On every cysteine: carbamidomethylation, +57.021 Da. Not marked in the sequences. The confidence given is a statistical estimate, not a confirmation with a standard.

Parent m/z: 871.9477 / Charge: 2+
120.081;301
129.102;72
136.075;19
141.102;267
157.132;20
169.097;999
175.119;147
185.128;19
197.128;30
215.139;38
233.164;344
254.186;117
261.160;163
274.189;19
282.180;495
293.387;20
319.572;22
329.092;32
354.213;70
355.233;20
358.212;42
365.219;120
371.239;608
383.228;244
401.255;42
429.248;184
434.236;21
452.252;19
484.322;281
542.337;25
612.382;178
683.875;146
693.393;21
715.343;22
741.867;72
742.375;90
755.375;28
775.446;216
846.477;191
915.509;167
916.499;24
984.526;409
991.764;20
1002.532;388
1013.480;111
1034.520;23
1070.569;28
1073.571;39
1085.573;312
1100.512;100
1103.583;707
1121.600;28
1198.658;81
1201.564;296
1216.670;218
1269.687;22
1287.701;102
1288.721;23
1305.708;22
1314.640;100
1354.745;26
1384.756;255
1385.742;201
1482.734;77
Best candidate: FLPAITSS[Phospho]AYQLPVR 98%
PTMs: phosphorylation on S8
Molecular formula: C78H124N19O24P
Calculated mass: 1741.8804 Da
Explained intensity: 83%
Measured neutral mass: 1741.881 Da
Assigned peaks:
175.12 → y1
274.19 → y2
371.24 → y3
484.32 → y4
612.38 → y5
775.45 → y6
846.48 → y7
1013.48 → y8
1100.51 → y9
1201.56 → y10
1314.64 → y11
1482.73 → y13
741.87 → y13++
261.16 → b2
358.21 → b3
429.25 → b4
542.34 → b5
354.21 → y3-NH3
915.51 → y8-H3PO4
1002.53 → y9-H3PO4
1103.58 → y10-H3PO4
1216.67 → y11-H3PO4
1287.70 → y12-H3PO4
1384.76 → y13-H3PO4
233.16 → a2
401.26 → a4
141.10 → int. PA-CO
157.13 → int. AI-CO
169.10 → int. PA
185.13 → int. AI
197.13 → int. PV
215.14 → int. IT
282.18 → int. LPA
383.23 → int. PAIT
120.08 → F immonium
136.08 → Y immonium
742.38 → y13++ iso1
916.50 → y8-H3PO4 iso1
1288.72 → y12-H3PO4 iso1
1385.74 → y13-H3PO4 iso1

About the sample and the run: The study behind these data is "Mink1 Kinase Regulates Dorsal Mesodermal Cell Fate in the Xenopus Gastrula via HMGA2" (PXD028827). The specimen is from Xenopus tropicalis. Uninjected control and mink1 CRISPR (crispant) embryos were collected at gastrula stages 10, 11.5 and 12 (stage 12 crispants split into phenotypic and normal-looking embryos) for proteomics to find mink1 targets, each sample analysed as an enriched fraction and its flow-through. Sample conditions: material: whole embryo lysate, soluble fraction; genotype: mink1 crispant; treatment: Cas9 with mink1 sgRNA injection; time: stage 12. Acquired on LTQ Orbitrap Elite.